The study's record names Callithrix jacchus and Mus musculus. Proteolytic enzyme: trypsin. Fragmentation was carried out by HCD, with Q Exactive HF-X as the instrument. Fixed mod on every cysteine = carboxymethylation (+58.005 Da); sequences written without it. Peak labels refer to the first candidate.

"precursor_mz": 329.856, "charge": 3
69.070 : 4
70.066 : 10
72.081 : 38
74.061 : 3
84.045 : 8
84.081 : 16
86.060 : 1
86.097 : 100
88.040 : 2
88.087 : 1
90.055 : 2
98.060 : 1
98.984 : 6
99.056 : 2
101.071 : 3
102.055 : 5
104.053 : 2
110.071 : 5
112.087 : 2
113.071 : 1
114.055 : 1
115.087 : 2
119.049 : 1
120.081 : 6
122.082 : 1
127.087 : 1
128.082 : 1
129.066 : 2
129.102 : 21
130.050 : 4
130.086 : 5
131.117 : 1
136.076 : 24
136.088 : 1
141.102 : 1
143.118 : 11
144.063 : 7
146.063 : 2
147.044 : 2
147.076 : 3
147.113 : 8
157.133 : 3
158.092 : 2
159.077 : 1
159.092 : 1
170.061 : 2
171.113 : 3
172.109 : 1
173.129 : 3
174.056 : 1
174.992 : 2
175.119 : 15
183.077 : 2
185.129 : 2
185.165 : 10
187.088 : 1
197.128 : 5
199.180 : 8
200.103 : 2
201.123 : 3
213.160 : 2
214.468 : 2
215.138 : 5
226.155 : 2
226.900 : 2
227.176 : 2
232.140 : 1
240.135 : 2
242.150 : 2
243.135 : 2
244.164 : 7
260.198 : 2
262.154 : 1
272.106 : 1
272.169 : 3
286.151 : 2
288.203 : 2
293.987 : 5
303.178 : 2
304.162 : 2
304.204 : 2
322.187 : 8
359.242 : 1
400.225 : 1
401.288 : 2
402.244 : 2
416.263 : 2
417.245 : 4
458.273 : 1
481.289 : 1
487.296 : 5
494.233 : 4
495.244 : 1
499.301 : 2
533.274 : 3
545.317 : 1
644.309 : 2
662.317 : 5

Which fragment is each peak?
y1 +K at 147.113 | y1++ at 74.061 | y2 +P at 244.164 | y4 +CK at 533.274 | y5 +E at 662.317 | b2 +VI at 213.160 | y1-H2O at 129.102 | y1-NH3 at 130.086 | y2-H2O at 226.155 | y5-H2O at 644.309 | a2 at 185.165 | II-CO internal at 199.180 | IE-CO internal at 215.138 | II internal at 227.176 | IE internal at 243.135 | imm(P) at 70.066 | imm(V) at 72.081 | imm(E-H2O) at 84.045 | imm(K-NH3) at 84.081 | imm(L/I) at 86.097 | imm(E) at 102.055

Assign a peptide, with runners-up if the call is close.
VIIECKPK, highly likely, 90%